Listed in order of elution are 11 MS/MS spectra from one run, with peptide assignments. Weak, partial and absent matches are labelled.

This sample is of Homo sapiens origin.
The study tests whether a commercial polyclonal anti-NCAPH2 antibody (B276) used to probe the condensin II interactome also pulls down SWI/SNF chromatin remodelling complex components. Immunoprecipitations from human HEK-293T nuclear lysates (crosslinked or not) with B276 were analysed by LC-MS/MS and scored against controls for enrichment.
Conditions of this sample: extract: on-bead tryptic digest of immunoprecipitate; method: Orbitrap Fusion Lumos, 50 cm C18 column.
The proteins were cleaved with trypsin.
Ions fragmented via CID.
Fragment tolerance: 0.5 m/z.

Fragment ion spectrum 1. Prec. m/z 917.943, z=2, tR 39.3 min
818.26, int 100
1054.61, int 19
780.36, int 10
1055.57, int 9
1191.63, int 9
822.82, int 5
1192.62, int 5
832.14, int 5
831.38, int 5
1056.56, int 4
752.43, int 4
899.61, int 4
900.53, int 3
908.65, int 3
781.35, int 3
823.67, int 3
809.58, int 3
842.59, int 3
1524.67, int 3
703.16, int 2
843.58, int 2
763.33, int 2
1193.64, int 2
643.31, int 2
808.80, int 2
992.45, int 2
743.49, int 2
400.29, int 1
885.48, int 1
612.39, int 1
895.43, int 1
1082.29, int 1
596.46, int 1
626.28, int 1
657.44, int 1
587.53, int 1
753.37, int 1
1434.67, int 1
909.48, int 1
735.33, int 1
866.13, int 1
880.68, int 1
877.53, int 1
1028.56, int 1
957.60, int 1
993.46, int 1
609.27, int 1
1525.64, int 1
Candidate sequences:
#1 GDQENVHPDVMLVQPR as its M+1 isotope, probability 0.65
#2 GDQEN[Deamidated]VHPDVMLVQPR, probability 0.15
Either deamidation, or the instrument picked a heavier isotope.
Fragment matches (first sequence):
400.29  y3+
612.39  y5+
743.49  y6+
842.59  y7+
1054.61  y9+
1191.63  y10+
831.38  y14++
780.36  b7+
992.45  b9+
1434.67  b13+
752.43  a7+
908.65  precursor-H2O++
781.35  b7+ 13C
843.58  y7+ 13C
993.46  b9+ 13C
1055.57  y9+ 13C
1192.62  y10+ 13C

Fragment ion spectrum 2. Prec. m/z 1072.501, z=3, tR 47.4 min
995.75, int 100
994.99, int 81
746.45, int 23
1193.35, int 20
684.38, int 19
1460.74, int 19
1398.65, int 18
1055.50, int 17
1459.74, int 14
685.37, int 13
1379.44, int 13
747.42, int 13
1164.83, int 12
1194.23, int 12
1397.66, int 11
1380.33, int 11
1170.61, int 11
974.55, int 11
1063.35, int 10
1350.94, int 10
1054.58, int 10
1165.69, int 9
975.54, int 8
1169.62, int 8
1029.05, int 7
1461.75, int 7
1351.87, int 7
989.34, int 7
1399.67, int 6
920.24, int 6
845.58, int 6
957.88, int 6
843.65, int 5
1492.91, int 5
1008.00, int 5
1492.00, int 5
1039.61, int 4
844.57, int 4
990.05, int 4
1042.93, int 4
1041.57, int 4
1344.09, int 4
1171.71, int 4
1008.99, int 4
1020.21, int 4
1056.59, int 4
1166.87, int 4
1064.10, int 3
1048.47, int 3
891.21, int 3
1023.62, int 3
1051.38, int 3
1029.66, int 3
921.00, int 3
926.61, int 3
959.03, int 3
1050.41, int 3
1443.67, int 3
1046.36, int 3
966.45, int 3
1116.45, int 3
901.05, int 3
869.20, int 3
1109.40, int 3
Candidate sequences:
#1 MTPQGPSMGPPGYGGNPSVRPGLAQ[Deamidated]SGMDQSR, probability 0.30
#2 MTPQGPSMGPPGYGGNPSVRPGLAQSGMDQ[Deamidated]SR, probability 0.25
#3 MTPQGPSMGPPGYGGN[Deamidated]PSVRPGLAQSGMDQSR, probability 0.25
The peaks do not settle the modification site.
Fragment matches (first sequence):
1039.61  y20++
1350.94  y27++
1379.44  y28++
1443.67  y29++
994.99  y30+++
966.45  b10-H2O+
1063.35  b11-H2O+
1397.66  b15-H2O+
1398.65  b15-NH3+
1399.67  b15-NH3+ 13C

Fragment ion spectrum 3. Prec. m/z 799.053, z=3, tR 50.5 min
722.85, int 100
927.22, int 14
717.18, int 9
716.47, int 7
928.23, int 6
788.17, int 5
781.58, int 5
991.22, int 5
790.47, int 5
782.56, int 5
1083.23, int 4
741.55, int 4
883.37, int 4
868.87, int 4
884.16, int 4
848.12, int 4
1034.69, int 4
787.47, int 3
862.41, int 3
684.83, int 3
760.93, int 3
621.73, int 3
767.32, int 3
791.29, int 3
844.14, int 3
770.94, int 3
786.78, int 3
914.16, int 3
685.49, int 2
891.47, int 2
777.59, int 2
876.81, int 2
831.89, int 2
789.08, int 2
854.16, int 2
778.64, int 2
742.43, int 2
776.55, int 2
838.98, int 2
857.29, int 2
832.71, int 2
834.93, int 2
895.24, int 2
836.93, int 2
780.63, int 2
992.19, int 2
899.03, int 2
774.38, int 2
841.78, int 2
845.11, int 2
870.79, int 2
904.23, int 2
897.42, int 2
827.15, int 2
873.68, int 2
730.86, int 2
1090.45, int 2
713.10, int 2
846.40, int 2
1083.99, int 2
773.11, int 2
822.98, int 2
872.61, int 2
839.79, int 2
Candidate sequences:
#1 DDPSQSANVLGEAQKLN[Ammonia-loss]DSQAPK, probability 0.35
#2 DDPSQSANVLGEAQKLNDSQ[Ammonia-loss]APK, probability 0.30
#3 DDPSQSANVLGEAQ[Ammonia-loss]KLNDSQAPK, probability 0.05
The peaks do not settle the modification site.
Fragment matches (first sequence):
927.22  y18++
722.85  y21+++

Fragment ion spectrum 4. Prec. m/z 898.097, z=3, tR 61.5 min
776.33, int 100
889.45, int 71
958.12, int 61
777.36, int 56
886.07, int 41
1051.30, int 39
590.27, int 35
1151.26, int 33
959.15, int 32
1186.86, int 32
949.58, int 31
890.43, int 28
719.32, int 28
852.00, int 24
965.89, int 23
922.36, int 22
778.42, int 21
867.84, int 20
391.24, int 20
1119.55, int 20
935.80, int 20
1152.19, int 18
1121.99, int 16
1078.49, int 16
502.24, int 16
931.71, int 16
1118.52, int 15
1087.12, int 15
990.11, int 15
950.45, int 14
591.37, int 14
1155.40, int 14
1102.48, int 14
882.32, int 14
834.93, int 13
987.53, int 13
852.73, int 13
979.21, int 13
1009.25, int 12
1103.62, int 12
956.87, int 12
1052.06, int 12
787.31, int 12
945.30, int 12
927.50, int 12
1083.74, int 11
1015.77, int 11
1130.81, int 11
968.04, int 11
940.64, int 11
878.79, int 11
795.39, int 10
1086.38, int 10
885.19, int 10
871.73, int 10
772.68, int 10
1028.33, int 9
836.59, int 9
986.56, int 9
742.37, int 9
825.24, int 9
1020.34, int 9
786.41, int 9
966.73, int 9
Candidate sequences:
#1 M[Oxidation]AASAAAASAAAASAASGSPGPGEGSAGGEKR as its M+2 isotope, probability 0.35
Fragment matches:
1015.77  y24++
1051.30  y25++
1121.99  y27++
590.27  b7+
1119.55  b14+
786.41  y18++ or b20-H2O++
591.37  b7+ 13C

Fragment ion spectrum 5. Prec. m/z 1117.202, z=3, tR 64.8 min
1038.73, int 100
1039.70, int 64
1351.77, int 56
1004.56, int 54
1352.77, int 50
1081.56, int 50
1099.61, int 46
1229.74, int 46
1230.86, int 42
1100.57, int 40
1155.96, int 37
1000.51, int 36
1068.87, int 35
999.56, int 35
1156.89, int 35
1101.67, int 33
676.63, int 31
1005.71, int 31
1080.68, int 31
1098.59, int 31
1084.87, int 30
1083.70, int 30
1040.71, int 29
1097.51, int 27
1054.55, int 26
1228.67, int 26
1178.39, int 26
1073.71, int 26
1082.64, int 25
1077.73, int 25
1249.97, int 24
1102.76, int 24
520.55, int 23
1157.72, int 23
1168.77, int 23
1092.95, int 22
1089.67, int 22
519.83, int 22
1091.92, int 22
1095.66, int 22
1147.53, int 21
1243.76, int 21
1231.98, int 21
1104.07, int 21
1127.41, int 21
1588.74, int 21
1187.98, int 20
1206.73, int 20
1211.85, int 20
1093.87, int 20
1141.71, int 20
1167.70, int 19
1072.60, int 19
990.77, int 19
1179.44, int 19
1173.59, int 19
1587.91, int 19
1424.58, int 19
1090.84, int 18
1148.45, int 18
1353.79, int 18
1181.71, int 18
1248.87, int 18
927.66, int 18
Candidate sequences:
#1 TYEQIKVDENENCSSLGSPSEPPQTLDLVR as its M+1 isotope, probability 0.75
Fragment matches:
1038.73  y9+
519.83  y9++
1167.70  y10+
1351.77  y12+
676.63  y12++
1000.51  y19++
927.66  b16++
999.56  b18++
1091.92  b20++
1155.96  b21++
1424.58  b26++
1587.91  b29++
1039.70  y9+ 13C
1352.77  y12+ 13C

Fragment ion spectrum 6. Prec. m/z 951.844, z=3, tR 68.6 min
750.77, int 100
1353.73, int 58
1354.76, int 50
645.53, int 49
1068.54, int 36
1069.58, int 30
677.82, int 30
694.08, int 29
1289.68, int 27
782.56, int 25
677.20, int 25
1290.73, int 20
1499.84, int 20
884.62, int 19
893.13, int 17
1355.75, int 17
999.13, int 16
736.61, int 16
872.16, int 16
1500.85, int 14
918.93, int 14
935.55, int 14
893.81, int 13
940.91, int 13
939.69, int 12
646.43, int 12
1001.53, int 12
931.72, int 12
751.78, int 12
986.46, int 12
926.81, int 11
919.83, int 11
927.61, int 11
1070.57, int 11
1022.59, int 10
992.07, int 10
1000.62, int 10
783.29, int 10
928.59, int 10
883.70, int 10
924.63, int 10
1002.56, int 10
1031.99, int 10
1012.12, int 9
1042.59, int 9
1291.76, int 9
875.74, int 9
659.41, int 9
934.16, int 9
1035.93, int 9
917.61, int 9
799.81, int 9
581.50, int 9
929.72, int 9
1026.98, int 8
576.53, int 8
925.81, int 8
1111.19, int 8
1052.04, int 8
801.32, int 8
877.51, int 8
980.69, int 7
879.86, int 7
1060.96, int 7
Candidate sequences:
#1 TGHILHPEYLQPLPSTPVSPIELDAK as its M+1 isotope, probability 0.60
#2 TGHILHPEYLQ[Deamidated]PLPSTPVSPIELDAK, probability 0.25
Either deamidation, or the instrument picked a heavier isotope.
Fragment matches (first sequence):
1068.54  y10+
677.82  y13++
782.56  y15++
659.41  b6+
581.50  b10++
1289.68  b11+
645.53  b11++
694.08  b12++
1499.84  b13+
750.77  b13++
893.13  b16++
1353.73  y13+ or b25++
1069.58  y10+ 13C
1290.73  b11+ 13C
1500.85  b13+ 13C

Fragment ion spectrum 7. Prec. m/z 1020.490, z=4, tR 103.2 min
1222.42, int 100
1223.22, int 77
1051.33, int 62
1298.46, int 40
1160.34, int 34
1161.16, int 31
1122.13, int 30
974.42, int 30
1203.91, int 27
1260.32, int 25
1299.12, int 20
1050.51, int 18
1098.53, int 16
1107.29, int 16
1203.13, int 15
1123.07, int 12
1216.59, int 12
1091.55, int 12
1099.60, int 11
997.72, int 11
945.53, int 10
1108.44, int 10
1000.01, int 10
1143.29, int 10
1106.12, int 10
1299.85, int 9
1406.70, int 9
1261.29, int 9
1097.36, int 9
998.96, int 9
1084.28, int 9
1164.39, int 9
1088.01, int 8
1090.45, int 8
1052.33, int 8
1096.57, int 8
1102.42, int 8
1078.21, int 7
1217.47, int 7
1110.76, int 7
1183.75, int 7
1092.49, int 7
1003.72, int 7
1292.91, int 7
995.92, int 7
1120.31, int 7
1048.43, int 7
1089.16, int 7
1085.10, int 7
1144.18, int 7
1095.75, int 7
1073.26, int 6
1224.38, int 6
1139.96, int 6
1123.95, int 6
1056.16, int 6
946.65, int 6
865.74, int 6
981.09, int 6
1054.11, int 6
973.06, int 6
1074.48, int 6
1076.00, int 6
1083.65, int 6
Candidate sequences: unidentified

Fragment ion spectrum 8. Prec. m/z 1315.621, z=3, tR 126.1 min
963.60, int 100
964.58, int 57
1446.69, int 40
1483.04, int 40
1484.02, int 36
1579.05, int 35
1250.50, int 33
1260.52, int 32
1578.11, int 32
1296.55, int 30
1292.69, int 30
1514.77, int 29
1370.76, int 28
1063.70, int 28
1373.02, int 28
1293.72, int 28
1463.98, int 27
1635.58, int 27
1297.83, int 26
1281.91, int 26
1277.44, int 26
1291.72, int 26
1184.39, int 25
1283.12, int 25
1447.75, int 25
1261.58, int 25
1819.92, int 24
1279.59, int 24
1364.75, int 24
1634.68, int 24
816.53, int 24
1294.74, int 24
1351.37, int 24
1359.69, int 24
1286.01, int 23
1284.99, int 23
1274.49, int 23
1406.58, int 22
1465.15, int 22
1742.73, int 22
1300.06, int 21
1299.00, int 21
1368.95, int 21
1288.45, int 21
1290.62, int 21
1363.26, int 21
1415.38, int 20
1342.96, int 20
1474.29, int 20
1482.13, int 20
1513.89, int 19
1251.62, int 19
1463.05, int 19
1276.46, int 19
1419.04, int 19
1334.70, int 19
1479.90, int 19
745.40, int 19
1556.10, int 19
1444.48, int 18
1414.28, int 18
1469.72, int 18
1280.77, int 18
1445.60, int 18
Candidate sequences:
#1 EDSTMILQTGQEIMELDTSGFATQGPTVFAGNIGDNR as its M+1 isotope, probability 0.80
Fragment matches:
745.40  y7+
816.53  y8+
963.60  y9+
1260.52  y12+
1184.39  y23++
1370.76  y26++
1513.89  y29++
1578.11  y30++
1634.68  y31++
1446.69  b13+
1819.92  b16+
1250.50  b23++
1342.96  b25++
1742.73  b33++
964.58  y9+ 13C
1261.58  y12+ 13C
1447.75  b13+ 13C

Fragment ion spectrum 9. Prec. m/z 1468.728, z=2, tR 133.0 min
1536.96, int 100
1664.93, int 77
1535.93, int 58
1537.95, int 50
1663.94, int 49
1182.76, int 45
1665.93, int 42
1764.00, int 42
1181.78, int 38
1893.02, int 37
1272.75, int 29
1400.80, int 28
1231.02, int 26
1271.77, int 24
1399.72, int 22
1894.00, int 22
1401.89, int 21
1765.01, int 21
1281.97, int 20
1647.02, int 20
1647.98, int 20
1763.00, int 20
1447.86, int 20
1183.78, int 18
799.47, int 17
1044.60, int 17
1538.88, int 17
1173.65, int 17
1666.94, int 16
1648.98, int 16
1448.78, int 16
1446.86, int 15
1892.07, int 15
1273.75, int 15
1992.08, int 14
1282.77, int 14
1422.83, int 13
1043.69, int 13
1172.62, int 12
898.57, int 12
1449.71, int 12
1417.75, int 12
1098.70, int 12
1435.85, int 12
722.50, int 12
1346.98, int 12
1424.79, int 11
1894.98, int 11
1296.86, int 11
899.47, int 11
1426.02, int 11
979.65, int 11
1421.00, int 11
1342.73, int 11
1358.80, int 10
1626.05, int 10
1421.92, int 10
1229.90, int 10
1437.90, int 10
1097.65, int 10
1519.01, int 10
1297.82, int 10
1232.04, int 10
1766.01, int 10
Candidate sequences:
#1 LMEPYYFVEVQ[+0.9840]APADCVSAVYTVLAR as its M+1 isotope, probability 0.45
#2 LMEPYYFVEVQAPADCVSAVYTVLAR as its M+2 isotope, probability 0.45
Either deamidation, or the instrument picked a heavier isotope.
Fragment matches (first sequence):
722.50  y6+
979.65  y9+
1181.78  y11+
1296.86  y12+
1535.93  y15+
1664.93  y16+
1764.00  y17+
1893.02  y18+
1992.08  y19+
1281.97  y23++
1043.69  b8+
1172.62  b9+
1271.77  b10+
1400.80  b11+
1446.86  y14-H2O+
1447.86  y14-NH3+
1297.82  y12+ 13C
1401.89  b11+ 13C
1448.78  y14-NH3+ 13C
1665.93  y16+ 13C
1765.01  y17+ 13C
1894.00  y18+ 13C

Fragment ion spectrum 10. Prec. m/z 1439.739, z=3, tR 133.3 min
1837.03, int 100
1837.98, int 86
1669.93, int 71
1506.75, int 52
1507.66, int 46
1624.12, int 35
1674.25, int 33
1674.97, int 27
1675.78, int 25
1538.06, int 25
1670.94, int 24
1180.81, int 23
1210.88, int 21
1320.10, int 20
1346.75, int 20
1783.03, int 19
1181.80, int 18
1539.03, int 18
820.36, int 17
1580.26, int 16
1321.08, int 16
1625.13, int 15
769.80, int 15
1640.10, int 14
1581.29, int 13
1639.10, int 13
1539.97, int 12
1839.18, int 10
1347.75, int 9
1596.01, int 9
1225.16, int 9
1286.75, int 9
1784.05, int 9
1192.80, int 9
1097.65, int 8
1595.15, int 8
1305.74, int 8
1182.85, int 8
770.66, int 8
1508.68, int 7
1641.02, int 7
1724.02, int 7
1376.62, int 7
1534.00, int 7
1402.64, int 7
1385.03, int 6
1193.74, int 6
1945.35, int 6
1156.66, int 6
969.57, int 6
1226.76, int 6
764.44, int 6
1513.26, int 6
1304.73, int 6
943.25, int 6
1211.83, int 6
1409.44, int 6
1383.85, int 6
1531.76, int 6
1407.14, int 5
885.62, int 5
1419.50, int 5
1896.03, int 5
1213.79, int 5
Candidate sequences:
#1 GIQESEPEVTSFFPEPDDVESLMITPFLPVVAFGRPLPK as its M+2 isotope, probability 0.90
Bond coverage: 9 of 38 | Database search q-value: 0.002
Fragment matches:
885.62  y8+
1180.81  y11+
1538.06  y14+
769.80  y14++
1639.10  y15+
820.36  y15++
1213.79  y22++
1320.10  y24++
1506.75  y27++
1580.26  y28++
1674.25  y30++
969.57  b9+
1304.73  b12+
1097.65  y20-H2O++
1531.76  b14-NH3+
1181.80  y11+ 13C
1539.03  y14+ 13C
1640.10  y15+ 13C

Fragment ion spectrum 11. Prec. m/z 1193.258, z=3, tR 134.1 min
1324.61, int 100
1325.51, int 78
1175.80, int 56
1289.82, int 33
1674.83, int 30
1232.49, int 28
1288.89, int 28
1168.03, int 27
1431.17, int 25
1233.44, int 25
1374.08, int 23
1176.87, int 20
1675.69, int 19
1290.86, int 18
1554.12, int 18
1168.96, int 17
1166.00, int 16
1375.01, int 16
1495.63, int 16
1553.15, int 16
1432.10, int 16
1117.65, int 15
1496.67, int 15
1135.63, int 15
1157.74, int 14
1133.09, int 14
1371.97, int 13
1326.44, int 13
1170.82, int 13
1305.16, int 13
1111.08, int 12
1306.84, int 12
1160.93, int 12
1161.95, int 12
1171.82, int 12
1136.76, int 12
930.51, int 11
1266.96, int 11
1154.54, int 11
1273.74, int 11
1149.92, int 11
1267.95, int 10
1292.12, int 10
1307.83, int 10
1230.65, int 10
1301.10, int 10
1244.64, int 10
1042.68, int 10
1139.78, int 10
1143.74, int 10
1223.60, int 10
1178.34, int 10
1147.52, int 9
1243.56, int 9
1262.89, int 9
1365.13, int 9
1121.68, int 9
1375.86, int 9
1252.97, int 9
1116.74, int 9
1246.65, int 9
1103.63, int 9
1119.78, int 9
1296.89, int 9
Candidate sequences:
#1 TQDQDENVALEACEFWLTLAEQ[+0.9840]PICKDVLVR, probability 0.85
Fragment matches:
1042.68  y9+
1168.03  y20++
1324.61  y23++
1431.17  y25++
1674.83  y29++
930.51  b8+
1243.56  b11+
1139.78  b20++
1374.08  y24++ or b24++